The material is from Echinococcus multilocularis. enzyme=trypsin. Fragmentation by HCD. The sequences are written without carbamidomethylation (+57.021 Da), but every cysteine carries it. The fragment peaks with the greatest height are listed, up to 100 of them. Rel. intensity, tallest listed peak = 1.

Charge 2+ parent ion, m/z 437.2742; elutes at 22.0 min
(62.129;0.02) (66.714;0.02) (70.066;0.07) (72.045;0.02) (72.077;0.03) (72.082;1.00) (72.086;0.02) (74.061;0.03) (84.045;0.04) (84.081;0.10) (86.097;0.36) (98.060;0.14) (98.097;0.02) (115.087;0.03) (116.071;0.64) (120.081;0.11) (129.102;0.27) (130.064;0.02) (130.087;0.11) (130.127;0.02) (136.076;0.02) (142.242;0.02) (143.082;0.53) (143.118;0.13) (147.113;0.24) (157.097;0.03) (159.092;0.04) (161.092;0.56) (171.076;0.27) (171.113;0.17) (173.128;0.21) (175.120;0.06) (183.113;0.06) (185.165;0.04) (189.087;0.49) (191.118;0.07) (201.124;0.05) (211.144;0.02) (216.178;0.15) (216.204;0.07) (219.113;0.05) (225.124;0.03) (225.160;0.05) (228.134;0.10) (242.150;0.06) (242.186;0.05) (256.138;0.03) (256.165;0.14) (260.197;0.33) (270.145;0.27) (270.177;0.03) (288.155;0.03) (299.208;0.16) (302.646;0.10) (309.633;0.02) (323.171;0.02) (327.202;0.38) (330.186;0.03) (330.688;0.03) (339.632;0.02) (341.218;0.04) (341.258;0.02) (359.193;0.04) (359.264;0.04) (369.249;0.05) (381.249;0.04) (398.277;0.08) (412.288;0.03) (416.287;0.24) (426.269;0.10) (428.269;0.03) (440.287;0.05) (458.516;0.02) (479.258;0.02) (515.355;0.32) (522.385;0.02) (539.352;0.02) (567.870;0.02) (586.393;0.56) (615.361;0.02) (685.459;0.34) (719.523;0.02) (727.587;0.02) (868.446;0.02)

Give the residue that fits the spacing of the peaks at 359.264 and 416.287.
The distance between the peaks is 57.023, which fits the residue mass of glycine (G), 57.021.

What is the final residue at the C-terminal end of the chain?
Lysine, symbol K.

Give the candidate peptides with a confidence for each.
STVAVGVIK
Probability: 99%

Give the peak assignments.
y1 147.113
y2 260.197
y3 359.264
y4 416.287
y5 515.355
y6 586.393
y7 685.459
b2 189.087
b3 288.155
b4 359.193
y1-H2O 129.102
y1-NH3 130.087
y2-H2O 242.186
y4-H2O 398.277
b2-H2O 171.076
b3-H2O 270.145
a2 161.092
precursor-H2O^2 428.269
VA-CO internal 143.118
VG internal 157.097
VA internal 171.113
TV-CO internal 173.128
TV-H2O internal 183.113
TV internal 201.124
AVG internal 228.134
VGV internal 256.165
VAVG internal 327.202
VGVI internal 369.249
imm(V) 72.082
imm(T) 74.061
imm(K-NH3) 84.081
imm(L/I) 86.097

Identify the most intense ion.
Ion imm(V) is the peak at m/z 72.082: the immonium ion of valine.

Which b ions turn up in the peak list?
b2, b3 and b4.

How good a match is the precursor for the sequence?
Calculation gives m/z 437.2738, hence an error of +0.8 ppm.